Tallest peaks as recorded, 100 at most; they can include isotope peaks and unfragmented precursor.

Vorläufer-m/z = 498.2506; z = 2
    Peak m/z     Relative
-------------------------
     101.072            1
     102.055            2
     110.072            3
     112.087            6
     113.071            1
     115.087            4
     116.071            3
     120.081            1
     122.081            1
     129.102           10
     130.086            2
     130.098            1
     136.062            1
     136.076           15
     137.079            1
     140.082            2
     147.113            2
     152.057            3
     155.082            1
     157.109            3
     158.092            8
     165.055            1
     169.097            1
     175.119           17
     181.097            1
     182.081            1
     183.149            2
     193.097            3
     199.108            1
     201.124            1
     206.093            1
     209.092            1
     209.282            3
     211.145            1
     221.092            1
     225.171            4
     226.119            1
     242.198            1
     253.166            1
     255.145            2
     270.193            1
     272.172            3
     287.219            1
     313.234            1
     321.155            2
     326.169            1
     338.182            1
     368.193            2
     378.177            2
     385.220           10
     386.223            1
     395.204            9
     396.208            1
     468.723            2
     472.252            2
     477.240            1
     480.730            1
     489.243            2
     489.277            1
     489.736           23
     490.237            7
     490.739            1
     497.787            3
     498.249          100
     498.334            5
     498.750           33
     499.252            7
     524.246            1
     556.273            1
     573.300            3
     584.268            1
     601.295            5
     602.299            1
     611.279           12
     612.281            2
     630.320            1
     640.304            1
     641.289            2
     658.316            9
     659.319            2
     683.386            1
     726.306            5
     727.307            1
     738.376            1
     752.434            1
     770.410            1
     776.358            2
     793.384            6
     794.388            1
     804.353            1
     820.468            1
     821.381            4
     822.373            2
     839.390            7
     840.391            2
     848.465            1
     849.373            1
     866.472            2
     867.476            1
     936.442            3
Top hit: RLDSEGYR [0.99]
PTMs: none | Share of listed intensity explained: 78% | Bonds covered: 7 of 7 | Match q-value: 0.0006 | Measured neutral mass: 994.487 Da | Residues whose order the peaks leave open: none
Matched peaks: {"498.249": "p^2", "498.750": "p^2 isotope", "489.736": "p-17^2", "175.119": "y1", "136.076": "Imm-Y", "611.279": "y5", "385.220": "b3", "395.204": "y3", "658.316": "b6", "158.092": "y1-17", "490.237": "p-17^2 isotope", "499.252": "p^2 2nd isotope", "839.390": "y7", "793.384": "a7", "112.087": "Imm-R-17", "726.306": "y6", "601.295": "b5", "821.381": "b7", "157.109": "y1-18", "193.097": "internal GY-28", "573.300": "a5", "641.289": "b6-17", "612.281": "y5 isotope", "489.243": "p-18^2", "321.155": "y2-17", "102.055": "Imm-E", "368.193": "b3-17", "659.319": "b6 isotope", "840.391": "y7 isotope", "378.177": "y3-17", "472.252": "b4", "221.092": "internal GY", "584.268": "b5-17", "270.193": "b2", "794.388": "a7 isotope", "727.307": "y6 isotope", "386.223": "b3 isotope", "490.739": "p-17^2 2nd isotope", "630.320": "a6", "253.166": "b2-17", "602.299": "b5 isotope", "804.353": "b7-17", "640.304": "b6-18", "524.246": "y4", "242.198": "a2", "396.208": "y3 isotope", "338.182": "y2", "137.079": "Imm-Y isotope"}

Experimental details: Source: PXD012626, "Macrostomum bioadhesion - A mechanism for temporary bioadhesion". Species sampled: Macrostomum lignano. Recorded for this sample: strain: DV1. For digestion, trypsin was used. Acquisition details: instrument Q Exactive, fragmentation HCD.